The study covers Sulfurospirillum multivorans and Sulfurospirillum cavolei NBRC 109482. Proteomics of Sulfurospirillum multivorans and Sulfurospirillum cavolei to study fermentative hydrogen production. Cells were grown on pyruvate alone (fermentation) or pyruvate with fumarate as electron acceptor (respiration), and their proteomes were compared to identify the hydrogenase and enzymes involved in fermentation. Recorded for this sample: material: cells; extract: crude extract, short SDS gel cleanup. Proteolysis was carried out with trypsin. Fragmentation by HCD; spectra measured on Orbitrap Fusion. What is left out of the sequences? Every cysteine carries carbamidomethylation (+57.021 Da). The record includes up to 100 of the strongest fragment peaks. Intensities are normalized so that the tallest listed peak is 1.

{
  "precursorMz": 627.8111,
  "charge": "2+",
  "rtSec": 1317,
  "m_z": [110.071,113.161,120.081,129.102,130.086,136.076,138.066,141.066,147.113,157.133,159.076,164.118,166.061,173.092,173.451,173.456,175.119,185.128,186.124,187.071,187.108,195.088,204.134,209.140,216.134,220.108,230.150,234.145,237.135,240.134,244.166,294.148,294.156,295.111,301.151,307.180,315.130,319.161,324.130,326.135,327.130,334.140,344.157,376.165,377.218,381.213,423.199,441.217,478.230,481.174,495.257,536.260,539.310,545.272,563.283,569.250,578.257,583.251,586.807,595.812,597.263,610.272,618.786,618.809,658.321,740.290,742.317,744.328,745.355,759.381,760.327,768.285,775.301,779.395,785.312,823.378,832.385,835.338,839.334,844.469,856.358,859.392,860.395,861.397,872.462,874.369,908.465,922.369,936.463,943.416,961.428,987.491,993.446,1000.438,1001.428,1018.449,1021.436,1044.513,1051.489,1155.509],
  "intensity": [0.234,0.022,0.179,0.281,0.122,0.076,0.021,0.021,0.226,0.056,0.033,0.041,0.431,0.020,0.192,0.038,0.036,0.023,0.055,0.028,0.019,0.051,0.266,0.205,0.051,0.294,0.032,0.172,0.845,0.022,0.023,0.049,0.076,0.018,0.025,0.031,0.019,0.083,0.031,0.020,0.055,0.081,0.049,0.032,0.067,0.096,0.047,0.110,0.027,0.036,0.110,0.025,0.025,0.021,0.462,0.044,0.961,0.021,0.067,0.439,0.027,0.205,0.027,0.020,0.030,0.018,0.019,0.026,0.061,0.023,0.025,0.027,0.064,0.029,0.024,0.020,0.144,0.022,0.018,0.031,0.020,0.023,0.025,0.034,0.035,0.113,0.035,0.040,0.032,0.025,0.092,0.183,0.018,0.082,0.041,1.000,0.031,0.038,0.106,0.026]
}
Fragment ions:
147.113  y1
204.134  y2
319.161  y3
779.395  y7
173.092  b2
823.378  b7
936.463  b8
1051.489  b9
129.102  y1-H2O
130.086  y1-NH3
186.124  y2-H2O
187.108  y2-NH3
301.151  y3-H2O
759.381  b7-CH4SO
872.462  b8-CH4SO
987.491  b9-CH4SO
1044.513  b10-CH4SO
908.465  a8
595.812  precursor-CH4SO²⁺
618.809  precursor-H2O²⁺
136.076  imm(Y)
Candidate: ATM[+15.9949]RPYSIDGK
Confidence: 0.90
Modifications: oxidation on M3
Molecular formula: C53H87N15O18S
Precursor mass error: +0.2 ppm
Explained intensity: 21%
Backbone bonds with an ion: 6 of 10
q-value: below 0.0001
From protein: Probable endolytic peptidoglycan transglycosylase RlpA (rlpA, A0AA86AKI7)
Protein positions: 41-51
Species: Sulfurospirillum multivorans
Observed mass: 1253.608 Da
Stretches of unproven order: A1-T2, M3-R4, P5-S7